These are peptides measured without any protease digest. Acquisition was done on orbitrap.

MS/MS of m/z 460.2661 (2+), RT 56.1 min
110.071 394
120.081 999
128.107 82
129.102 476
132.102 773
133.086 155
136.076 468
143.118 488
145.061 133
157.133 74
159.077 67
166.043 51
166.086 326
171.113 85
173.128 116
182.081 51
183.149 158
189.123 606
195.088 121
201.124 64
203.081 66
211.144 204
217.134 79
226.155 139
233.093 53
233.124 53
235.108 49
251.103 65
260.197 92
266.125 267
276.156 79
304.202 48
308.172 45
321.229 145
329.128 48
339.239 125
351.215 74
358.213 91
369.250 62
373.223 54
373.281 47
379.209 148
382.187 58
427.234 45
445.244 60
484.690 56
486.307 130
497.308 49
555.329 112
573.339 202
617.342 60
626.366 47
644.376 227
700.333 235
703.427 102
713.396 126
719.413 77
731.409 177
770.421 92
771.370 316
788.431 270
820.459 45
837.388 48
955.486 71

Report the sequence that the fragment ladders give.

The 2+ precursor ion, m/z 460.2661, has neutral mass 918.518 Da.

y series | from C-terminus | start H2O + H+ (19.018):
y1 132.102: +113.084 = L/I
y2 189.123: +57.021 = G
y3 276.156: +87.033 = S
Subtracting the last y ion from MH+: 643.37 = an open gap

b series | from N-terminus | start H+ (1.007):
b2 226.155: +225.148 = a gap (could be K + P, in either order)
b3 339.239: +113.084 = L/I
b4 486.307: +147.068 = F
b5 573.339: +87.032 = S
b6 644.376: +71.037 = A
b7 731.409: +87.033 = S
b8 788.431: +57.022 = G
Spacing between the final b ion and MH+ minus water: 113.08 = L/I

So far the sequence reads [gap 225.148]LFSASGL, with masses in place of the unread parts. L stands for leucine or isoleucine, which have the same mass.

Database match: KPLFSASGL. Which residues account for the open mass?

KP weighs 225.148, for the gap of 225.148.
Calculated mass 918.517 Da; observed 918.518 Da.

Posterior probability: 0.99
Matched peaks: 120.08: Imm-F, 132.10: y1, 145.06: int. SG, 159.08: int. SA, 171.11: y2-H2O, 183.15: int. PL-CO, 189.12: y2, 211.14: int. PL, 226.16: b2, 235.11: int. FS, 276.16: y3, 321.23: b3-H2O, 339.24: b3, 358.21: int. PLF, 445.24: int. PLFS, 486.31: b4, 555.33: b5-H2O, 573.34: b5, 626.37: b6-H2O, 644.38: b6, 713.40: b7-H2O, 731.41: b7, 770.42: b8-H2O, 788.43: b8